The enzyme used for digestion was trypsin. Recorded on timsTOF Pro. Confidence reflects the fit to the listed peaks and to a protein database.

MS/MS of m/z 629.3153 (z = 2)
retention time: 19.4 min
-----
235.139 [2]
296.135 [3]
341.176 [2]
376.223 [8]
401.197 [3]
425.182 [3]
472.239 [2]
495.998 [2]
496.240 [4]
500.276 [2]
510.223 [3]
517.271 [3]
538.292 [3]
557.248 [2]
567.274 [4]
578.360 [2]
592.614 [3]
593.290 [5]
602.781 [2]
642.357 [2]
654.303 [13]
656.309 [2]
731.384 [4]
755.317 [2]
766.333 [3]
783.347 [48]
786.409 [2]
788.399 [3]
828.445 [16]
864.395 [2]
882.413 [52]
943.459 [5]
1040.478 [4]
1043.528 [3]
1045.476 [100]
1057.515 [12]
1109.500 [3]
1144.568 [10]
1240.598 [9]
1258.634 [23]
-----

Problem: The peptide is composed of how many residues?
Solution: Number of residues: 11.

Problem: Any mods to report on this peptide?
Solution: Nope.

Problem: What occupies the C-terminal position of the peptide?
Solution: It is lysine (K).

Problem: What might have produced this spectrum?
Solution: IVYVESAAYDK (very strong)

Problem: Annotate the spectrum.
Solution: 496.240 -> y4, 567.274 -> y5, 654.303 -> y6, 783.347 -> y7, 882.413 -> y8, 1045.476 -> y9, 376.223 -> b3, 766.333 -> y7-NH3, 864.395 -> y8-H2O

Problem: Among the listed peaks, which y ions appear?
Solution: y4, y5, y6, y7, y8 and y9.

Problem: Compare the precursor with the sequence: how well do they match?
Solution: With a calculated m/z of 629.3217, the error comes to -10.2 ppm.

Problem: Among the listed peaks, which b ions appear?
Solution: b3.

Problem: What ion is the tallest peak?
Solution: m/z 1045.476 represents y9, namely the last 9 residues (YVESAAYDK), charge 1+.